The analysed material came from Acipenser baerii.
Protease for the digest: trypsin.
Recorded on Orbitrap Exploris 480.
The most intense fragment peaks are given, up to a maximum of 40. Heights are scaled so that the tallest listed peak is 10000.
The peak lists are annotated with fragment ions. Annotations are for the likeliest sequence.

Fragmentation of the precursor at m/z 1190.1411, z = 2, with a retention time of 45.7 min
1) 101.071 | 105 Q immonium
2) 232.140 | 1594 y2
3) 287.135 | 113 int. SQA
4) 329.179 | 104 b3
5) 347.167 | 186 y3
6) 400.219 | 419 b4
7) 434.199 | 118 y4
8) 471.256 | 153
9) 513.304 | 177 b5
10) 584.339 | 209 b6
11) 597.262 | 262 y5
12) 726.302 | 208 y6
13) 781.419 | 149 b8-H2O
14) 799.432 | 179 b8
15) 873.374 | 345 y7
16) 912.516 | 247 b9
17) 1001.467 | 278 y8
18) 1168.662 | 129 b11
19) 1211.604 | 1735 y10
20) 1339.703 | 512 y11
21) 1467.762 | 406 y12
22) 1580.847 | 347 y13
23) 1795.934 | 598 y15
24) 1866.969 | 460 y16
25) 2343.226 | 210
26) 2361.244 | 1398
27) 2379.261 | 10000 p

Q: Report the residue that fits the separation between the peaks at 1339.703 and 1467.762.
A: A difference of 128.059 is observed; it matches glutamine (Q), residue mass 128.059.

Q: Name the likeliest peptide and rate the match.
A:
  LSQALASQLQKPIKFEYSN[+0.9840]GR [0.99]

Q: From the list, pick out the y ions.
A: y2, y3, y4, y5, y6, y7, y8, y10, y11, y12, y13, y15 and y16.

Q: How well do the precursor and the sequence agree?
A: Against the calculated m/z of 1190.1370, the error is +3.5 ppm.